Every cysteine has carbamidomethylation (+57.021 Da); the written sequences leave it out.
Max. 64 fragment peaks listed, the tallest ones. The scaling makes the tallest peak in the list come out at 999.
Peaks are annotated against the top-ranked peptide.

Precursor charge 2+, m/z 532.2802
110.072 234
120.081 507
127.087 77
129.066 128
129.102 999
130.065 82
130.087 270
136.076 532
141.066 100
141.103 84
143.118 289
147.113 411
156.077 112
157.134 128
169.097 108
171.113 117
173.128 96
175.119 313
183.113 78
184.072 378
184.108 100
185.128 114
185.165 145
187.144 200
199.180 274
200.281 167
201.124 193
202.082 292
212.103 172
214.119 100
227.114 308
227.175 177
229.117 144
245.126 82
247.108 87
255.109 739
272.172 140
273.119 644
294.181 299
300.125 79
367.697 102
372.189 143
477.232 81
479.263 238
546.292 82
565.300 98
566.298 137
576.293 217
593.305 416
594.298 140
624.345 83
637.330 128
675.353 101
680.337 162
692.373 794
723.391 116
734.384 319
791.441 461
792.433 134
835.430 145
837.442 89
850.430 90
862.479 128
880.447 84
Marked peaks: 147.113 (y1); 294.181 (y2); 479.263 (y4); 593.305 (y5); 692.373 (y6); 791.441 (y7); 862.479 (y8); 202.082 (b2); 273.119 (b3); 372.189 (b4); 129.102 (y1-H2O); 130.087 (y1-NH3); 675.353 (y6-NH3); 184.072 (b2-H2O); 255.109 (b3-H2O); 245.126 (a3); 143.118 (int. AV-CO); 171.113 (int. AV); 214.119 (int. VN); 120.081 (F immonium)
Rank 1: [Carbamyl]-GTAVVNGQFK
Estimated probability: 85%
Mass error: +0.0 ppm
Share of listed intensity explained: 53%
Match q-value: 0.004
Source protein: thioredoxin-dependent peroxiredoxin (GEV33_009114, A0A8J6LHL4)
Protein's organism: Tenebrio molitor
Precursor neutral mass: 1062.546 Da

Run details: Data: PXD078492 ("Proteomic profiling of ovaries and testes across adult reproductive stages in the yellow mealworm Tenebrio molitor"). Biological source: Tenebrio molitor. The study profiles the proteomes of adult yellow mealworm gonads to follow reproductive ageing. Ovaries and testes were taken from one eclosion cohort at 1, 20 and 50 days after eclosion: newly emerged adults, peak oviposition and post-peak. Sample details: material: ovary; time: 1 days post-eclosion. Digestion of the proteins employed trypsin. Run on Q Exactive HF, fragmented with HCD.